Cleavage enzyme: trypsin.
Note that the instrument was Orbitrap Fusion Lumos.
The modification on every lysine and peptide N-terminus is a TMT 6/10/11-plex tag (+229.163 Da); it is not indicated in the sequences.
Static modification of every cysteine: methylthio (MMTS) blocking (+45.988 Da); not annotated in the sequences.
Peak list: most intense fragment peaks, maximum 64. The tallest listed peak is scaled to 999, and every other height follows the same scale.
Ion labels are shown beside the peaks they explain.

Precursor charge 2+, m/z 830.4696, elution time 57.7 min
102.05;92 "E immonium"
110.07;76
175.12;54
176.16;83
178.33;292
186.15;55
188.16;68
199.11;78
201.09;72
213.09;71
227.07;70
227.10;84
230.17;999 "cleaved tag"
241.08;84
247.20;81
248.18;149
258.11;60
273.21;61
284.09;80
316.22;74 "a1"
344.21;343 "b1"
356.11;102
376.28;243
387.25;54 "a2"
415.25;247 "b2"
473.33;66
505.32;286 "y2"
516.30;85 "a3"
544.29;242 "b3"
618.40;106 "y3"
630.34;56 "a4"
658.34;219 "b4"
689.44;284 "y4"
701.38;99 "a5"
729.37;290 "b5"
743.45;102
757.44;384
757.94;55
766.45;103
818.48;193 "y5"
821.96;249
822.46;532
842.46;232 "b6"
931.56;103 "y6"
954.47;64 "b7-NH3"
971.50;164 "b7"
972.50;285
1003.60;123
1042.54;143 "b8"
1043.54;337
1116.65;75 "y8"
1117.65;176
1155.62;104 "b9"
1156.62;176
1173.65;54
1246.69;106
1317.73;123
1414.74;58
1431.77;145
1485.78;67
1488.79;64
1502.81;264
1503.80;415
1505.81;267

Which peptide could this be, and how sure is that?
1) NAENAIEALKE (secure, 99%)

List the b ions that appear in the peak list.
b1, b2, b3, b4, b5, b6, b7, b8 and b9.

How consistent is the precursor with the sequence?
The m/z calculates to 830.4695, so the error is +0.1 ppm.

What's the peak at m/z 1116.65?
The annotation at m/z 1116.65 is y8, which stands for the last 8 residues (NAIEALKE), charge 1+.

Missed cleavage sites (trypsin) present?
Cleavage did not occur after K10; the total is 1.